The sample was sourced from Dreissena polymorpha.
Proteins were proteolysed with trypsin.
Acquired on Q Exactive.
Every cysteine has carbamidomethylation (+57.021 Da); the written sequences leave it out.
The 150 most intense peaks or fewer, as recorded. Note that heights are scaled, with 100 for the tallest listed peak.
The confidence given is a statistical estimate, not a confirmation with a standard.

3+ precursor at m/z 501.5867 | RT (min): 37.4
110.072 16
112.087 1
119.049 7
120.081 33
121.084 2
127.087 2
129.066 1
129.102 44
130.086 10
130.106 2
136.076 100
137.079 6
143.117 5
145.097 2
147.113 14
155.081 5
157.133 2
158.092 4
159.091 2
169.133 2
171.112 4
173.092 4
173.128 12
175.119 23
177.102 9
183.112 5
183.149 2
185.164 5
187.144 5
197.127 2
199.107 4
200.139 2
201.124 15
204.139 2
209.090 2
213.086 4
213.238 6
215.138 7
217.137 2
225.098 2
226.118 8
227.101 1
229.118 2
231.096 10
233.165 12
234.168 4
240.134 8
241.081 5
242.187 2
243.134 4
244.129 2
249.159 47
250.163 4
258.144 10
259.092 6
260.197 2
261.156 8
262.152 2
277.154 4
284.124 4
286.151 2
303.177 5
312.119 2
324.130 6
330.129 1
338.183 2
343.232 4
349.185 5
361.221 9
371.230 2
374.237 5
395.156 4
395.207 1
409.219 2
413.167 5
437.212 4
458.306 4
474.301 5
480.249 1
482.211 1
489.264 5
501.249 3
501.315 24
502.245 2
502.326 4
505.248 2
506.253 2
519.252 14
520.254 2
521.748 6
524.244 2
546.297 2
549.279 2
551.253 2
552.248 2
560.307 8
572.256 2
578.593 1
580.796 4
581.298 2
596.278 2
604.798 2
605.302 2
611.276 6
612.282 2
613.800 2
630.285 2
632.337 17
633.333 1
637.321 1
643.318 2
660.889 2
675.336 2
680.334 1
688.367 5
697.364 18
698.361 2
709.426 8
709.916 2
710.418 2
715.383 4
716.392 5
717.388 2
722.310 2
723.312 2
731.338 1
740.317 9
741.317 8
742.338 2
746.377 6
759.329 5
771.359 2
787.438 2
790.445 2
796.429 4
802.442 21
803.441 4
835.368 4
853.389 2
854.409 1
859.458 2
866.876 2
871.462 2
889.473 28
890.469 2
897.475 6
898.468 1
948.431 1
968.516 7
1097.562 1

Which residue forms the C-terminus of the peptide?
Lysine, written K.

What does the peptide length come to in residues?
Number of residues: 13.

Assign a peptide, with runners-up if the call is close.
YIEEATVHADLNK
Posterior probability: 99%

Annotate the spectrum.
110.072 = imm(H), 129.102 = y1-H2O, 130.086 = y1-NH3, 130.106 = y1-H2O iso1, 136.076 = imm(Y), 137.079 = imm(Y) iso1, 147.113 = y1, 244.129 = y2-NH3, 249.159 = a2, 250.163 = a2 iso1, 261.156 = y2, 277.154 = b2, 312.119 = int EEA-H2O, 324.130 = int HAD, 330.129 = int EEA, 338.183 = int TVH, 349.185 = y6++, 374.237 = y3, 409.219 = int ATVH, 437.212 = int HADL, 489.264 = y4, 549.279 = y10++, 560.307 = y5, 604.798 = y11-H2O++, 605.302 = y11-NH3++, 613.800 = y11++, 680.334 = y6-NH3, 697.364 = y6, 698.361 = y6 iso1, 796.429 = y7, 897.475 = y8, 968.516 = y9, 1097.562 = y10
Probable second peptide in the scan: ISGLISEQR, charge 2, m/z 501.78; its peaks: 175.119 = y1, 201.124 = b2, 258.144 = b3, 303.177 = y2, 371.230 = b4, 519.252 = y4, 632.337 = y5, 802.442 = y7, 889.473 = y8